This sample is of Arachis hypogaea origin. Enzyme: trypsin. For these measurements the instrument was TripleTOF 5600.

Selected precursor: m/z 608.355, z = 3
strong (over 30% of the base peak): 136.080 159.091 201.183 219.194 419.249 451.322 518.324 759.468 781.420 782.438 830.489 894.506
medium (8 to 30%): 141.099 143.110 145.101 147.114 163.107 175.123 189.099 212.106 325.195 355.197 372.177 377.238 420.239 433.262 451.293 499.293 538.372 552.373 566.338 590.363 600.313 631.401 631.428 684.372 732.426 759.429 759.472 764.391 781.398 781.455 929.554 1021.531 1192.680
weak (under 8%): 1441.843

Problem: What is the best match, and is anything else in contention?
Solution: (itraq8)-NVLQAVIPNAPNLR
Estimated confidence: 99%

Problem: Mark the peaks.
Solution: b1 (419.249), y4 (499.293), b2 (518.324), b3 (631.401), y6 (684.372), b4 (759.468), y7-NH3 (764.391), y7 (781.420), b5 (830.489), y8 (894.506), b6 (929.554), y11 (1192.680)

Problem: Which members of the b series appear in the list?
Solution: b1, b2, b3, b4, b5 and b6.